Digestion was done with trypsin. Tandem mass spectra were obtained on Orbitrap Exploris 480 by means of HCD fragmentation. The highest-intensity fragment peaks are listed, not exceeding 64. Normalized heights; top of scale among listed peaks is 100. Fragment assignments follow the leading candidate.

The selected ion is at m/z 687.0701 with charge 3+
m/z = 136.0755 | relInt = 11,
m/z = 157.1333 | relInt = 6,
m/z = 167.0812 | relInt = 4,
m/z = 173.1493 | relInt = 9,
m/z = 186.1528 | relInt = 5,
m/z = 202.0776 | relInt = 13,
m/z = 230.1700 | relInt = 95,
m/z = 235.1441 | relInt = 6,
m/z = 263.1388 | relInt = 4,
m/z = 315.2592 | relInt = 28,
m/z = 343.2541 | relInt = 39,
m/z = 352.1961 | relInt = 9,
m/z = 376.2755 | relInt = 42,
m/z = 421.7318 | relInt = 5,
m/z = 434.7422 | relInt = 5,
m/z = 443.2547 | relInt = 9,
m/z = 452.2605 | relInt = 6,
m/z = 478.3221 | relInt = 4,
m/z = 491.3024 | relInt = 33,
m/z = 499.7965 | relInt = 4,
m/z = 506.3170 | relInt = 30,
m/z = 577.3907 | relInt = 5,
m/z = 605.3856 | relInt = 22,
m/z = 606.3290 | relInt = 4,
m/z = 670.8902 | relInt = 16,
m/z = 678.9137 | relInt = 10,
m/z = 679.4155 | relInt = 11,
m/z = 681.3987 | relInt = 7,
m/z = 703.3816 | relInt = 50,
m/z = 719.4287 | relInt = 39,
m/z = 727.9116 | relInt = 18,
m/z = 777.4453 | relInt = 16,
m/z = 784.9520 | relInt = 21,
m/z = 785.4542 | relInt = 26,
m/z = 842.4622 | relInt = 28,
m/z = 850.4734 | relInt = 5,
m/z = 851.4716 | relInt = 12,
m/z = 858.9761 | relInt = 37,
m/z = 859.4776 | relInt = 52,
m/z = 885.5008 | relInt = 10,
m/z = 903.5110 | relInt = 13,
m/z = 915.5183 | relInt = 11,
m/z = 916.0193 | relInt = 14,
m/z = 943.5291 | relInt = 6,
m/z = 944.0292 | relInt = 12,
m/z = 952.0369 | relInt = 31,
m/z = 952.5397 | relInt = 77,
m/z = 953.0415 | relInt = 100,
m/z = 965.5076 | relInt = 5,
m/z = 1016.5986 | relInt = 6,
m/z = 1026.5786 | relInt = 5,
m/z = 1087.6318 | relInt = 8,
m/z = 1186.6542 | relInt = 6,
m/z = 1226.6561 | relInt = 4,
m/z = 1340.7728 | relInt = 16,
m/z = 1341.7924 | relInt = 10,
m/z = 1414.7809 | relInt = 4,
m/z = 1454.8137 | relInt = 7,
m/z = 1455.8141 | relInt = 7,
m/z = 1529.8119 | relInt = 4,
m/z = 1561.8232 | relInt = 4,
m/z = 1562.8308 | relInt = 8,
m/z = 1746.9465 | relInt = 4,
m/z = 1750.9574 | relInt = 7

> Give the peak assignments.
{"376.2755": "y1", "491.3024": "y2", "606.3290": "y3", "703.3816": "y4", "352.1961": "y4^2+", "859.4776": "y5", "1340.7728": "y10", "670.8902": "y10^2+", "1454.8137": "y11", "727.9116": "y11^2+", "777.4453": "y12^2+", "858.9761": "y13^2+", "343.2541": "b1", "506.3170": "b2", "605.3856": "b3", "719.4287": "b4", "903.5110": "b6", "1016.5986": "b7", "1087.6318": "b8", "678.9137": "b10^2+", "784.9520": "b12^2+", "842.4622": "b13^2+", "421.7318": "y5-NH3^2+", "1026.5786": "y7-NH3", "885.5008": "b6-H2O", "315.2592": "a1", "478.3221": "a2", "577.3907": "a3", "681.3987": "precursor-NH3^3+", "235.1441": "internal YV-CO", "263.1388": "internal YV", "136.0755": "immonium Y", "230.1700": "whole tag", "679.4155": "b10^2+ M+1", "785.4542": "b12^2+ M+1", "1455.8141": "y11 M+1"}

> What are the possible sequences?
(tmt)-IYVNPSIAIRPDDK(tmt) (prob. 0.99)

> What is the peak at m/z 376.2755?
That peak, m/z 376.2755, is y1: the last residue (K), charge 1+.